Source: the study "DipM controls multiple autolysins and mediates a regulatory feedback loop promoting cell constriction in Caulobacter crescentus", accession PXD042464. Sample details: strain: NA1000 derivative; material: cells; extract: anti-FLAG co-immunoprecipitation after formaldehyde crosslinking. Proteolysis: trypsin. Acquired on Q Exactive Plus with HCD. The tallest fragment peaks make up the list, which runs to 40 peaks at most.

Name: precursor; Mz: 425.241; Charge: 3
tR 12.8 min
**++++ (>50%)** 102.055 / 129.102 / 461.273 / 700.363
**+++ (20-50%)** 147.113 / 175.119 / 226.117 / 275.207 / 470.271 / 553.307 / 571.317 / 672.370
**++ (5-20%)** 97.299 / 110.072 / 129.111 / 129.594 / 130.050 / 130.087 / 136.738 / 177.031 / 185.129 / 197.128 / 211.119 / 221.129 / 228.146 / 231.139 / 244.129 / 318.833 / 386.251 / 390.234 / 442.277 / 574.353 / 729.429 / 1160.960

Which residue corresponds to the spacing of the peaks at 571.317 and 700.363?
The gap amounts to 129.046; the matching residue is glutamate (E) at residue mass 129.043.

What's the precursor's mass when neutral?
Applying (m/z − 1.00728) × 3 yields 1272.701 Da.

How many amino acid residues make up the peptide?
It contains 11 residues.

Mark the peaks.
147.113 y1
275.207 y2
390.234 y3
461.273 y4
231.139 y4++
574.353 y5
228.146 b2
470.271 b4
571.317 b5
700.363 b6
129.102 y1-H2O
130.087 y1-NH3
129.594 y2-NH3++
211.119 b2-NH3
553.307 b5-H2O
442.277 a4
672.370 a6
185.129 internal IA
244.129 internal DK
102.055 E immonium

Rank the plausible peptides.
ARLETEIADKK 99%

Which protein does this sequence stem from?
Protein translocase subunit SecA (secA, B8H392), residues 547 to 557.

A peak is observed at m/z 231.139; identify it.
Assignment for m/z 231.139: y4++, i.e. the last 4 residues (ADKK), charge 2+.